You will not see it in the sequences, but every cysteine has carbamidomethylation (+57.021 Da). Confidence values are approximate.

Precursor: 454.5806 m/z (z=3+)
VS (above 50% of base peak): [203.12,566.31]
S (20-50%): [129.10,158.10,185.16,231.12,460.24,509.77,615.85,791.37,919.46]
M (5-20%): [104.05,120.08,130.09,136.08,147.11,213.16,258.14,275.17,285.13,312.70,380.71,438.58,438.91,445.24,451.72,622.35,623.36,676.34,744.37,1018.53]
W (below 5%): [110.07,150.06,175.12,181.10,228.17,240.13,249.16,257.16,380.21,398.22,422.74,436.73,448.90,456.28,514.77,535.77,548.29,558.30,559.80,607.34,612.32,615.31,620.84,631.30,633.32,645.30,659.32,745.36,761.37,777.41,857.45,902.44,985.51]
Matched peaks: [(147.11, "y1 +K"), (275.17, "y2 +Q"), (548.29, "y4 +CI"), (676.34, "y5 +Q"), (791.37, "y6 +D"), (919.46, "y7 +K"), (460.24, "y7++"), (1018.53, "y8 +V"), (509.77, "y8++"), (566.31, "y9++ +L"), (615.85, "y10++ +V"), (231.12, "b2 +MV"), (129.10, "y1-H2O"), (130.09, "y1-NH3"), (257.16, "y2-H2O"), (258.14, "y2-NH3"), (659.32, "y5-NH3"), (902.44, "y7-NH3"), (451.72, "y7-NH3++"), (607.34, "y10-NH3++"), (535.77, "b9-NH3++"), (203.12, "a2"), (448.90, "precursor-NH3+++"), (185.16, "internal VL-CO"), (213.16, "internal VL"), (228.17, "internal VK"), (456.28, "internal LVKD"), (104.05, "Imm-M")]
Peptide call: MVLVKDQCIQK (confident, 99%)
Mass error: -0.5 ppm | Backbone bonds with an ion: 9 of 10 | Measured neutral mass: 1360.720 Da | Residues the ladder does not order: C8-I9

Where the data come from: Recorded for this sample: run type: standard. How were the ions fragmented? By HCD. The sample consists of synthetic peptides.